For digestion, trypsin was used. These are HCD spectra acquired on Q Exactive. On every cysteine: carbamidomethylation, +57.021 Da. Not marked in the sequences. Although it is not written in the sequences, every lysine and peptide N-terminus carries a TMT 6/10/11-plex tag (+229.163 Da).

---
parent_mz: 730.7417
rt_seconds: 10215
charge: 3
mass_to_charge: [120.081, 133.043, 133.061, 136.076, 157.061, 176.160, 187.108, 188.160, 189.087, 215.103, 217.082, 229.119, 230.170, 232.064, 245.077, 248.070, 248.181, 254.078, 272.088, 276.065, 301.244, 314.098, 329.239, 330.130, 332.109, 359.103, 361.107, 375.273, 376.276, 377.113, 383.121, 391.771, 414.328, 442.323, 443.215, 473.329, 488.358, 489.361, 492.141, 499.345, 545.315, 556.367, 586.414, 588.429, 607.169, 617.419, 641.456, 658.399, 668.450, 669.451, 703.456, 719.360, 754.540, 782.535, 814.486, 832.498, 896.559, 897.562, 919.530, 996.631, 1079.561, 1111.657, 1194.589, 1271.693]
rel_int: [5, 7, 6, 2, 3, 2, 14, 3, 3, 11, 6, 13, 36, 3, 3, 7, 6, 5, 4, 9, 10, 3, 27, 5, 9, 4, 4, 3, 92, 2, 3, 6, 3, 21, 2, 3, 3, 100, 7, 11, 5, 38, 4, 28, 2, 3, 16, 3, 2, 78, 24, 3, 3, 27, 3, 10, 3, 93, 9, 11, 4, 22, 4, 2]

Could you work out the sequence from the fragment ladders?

The precursor's neutral mass is 2189.203 Da, given m/z 730.7417 and charge 3+.

y series, read from the C-terminus, beginning at water plus a proton (19.018):
y1 376.276: +357.258 = K(+229.16)
y2 489.361: +113.085 = L/I
y3 588.429: +99.068 = V
y4 703.456: +115.027 = D
y5 832.498: +129.042 = E
y6 919.530: +87.032 = S
y7 1079.561: +160.031 = C(+57.02)
y8 1194.589: +115.028 = D
Subtract the last y ion from the whole peptide (MH+): 995.62 = a gap (residues unknown)

The b ladder begins at 1.007 (a proton) and is read from the N-terminus:
b1 329.239: +328.232 = V with the terminal +229.16
b2 442.323: +113.084 = L/I
b3 499.345: +57.022 = G
b4 556.367: +57.022 = G
b5 669.451: +113.084 = L/I
b6 782.535: +113.084 = L/I
b7 897.562: +115.027 = D
b8 996.631: +99.069 = V
b9 1111.657: +115.026 = D
b10 1271.693: +160.036 = C(+57.02)

The matched peptide is VIGGLLDVDCSEDVIK, calculated mass 2189.202 Da. The steps do not tell L from I, so the letters chosen there are not shown by the ladders.

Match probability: 99%
Annotated peaks: 133.043 -> immonium C(cam), 187.108 -> DV-28 internal, 189.087 -> SE-28 internal, 215.103 -> DV internal, 217.082 -> SE internal, 229.119 -> LD internal, 230.170 -> cleaved tag, 245.077 -> ED internal, 248.070 -> CS internal, 276.065 -> DC internal, 301.244 -> a1, 314.098 -> SED-18 internal, 329.239 -> b1, 330.130 -> DVD internal, 332.109 -> SED internal, 359.103 -> CSE-18 internal, 376.276 -> y1, 377.113 -> CSE internal, 414.328 -> a2, 442.323 -> b2, 443.215 -> LDVD internal, 489.361 -> y2, 492.141 -> DCSE internal, 499.345 -> b3, 556.367 -> b4, 588.429 -> y3, 641.456 -> a5, 669.451 -> b5, 703.456 -> y4, 754.540 -> a6, 782.535 -> b6, 814.486 -> y5-18, 832.498 -> y5, 897.562 -> b7, 919.530 -> y6, 996.631 -> b8, 1079.561 -> y7, 1111.657 -> b9, 1194.589 -> y8, 1271.693 -> b10